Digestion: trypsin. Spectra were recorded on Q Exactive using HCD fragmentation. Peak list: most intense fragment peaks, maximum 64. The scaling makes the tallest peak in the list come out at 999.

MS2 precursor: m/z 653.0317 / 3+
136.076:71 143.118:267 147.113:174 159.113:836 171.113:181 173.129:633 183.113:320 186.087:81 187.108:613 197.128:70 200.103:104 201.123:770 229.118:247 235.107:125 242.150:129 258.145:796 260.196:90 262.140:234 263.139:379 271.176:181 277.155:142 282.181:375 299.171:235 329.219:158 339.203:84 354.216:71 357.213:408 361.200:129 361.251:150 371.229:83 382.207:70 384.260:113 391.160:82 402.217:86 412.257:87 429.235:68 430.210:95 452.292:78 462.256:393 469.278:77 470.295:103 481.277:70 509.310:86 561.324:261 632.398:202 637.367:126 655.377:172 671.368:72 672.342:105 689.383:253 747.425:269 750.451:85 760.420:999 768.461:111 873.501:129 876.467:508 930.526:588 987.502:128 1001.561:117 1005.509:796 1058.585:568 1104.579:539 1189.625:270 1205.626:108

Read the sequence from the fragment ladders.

Since the precursor at m/z 653.0317 has charge 3+, its neutral mass is 1956.073 Da.

In the y series, reading runs from the C-terminus and begins at water plus a proton (19.018):
y1 147.113: +128.095 = K
y2 262.140: +115.027 = D
y4 462.256: +200.116 = a gap (could be L/I + S, or T + V, in either order)
y5 561.324: +99.068 = V
y6 689.383: +128.059 = Q
y7 760.420: +71.037 = A
y8 873.501: +113.081 = L/I
y9 930.526: +57.025 = G
y10 1001.561: +71.035 = A
y11 1058.585: +57.024 = G
y12 1189.625: +131.040 = M
Intact peptide (MH+) less the final y ion: 767.46 = an open gap

b-ion series, N-terminus onward, starting at 1.007 (a proton):
b2 187.108: +186.101 = a gap (could be S + V, in either order)
b3 258.145: +71.037 = A
b4 357.213: +99.068 = V
b5 470.295: +113.082 = L/I
b(n) 655.377: +185.082 = a gap (could be A + N, or G + Q, in either order)
b(n) 768.461: +113.084 = L/I

Together the steps give <186.101>AVL<185.082>LMGAGLAQV<200.116>DK, with each open stretch written as its mass. L is written for L/I.

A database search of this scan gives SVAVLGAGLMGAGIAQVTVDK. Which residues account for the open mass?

- SV: calculated 186.100, observed 186.101
- GAG: calculated 185.080, observed 185.082
- TV: calculated 200.116, observed 200.116
Calculated mass 1956.071 Da; observed 1956.073 Da.

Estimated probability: 99%
Ion assignments: {"VA-CO internal": 143.118, "y1": 147.113, "a2": 159.113, "VA internal": 171.113, "VT-CO internal": 173.129, "VT-H2O internal": 183.113, "GAG internal": 186.087, "b2": 187.108, "AQ internal": 200.103, "VT internal": 201.123, "LGA internal": 242.150, "b3": 258.145, "y2": 262.140, "AQV internal": 299.171, "a4": 329.219, "b4-H2O": 339.203, "b4": 357.213, "IAQV internal": 412.257, "y4": 462.256, "b5": 470.295, "b6-H2O": 509.310, "y5": 561.324, "b8-H2O": 637.367, "b8": 655.377, "y6-H2O": 671.368, "y6": 689.383, "b9-H2O": 750.451, "y7": 760.420, "b9": 768.461, "y8": 873.501, "y9": 930.526, "y10": 1001.561, "y11": 1058.585, "y12": 1189.625}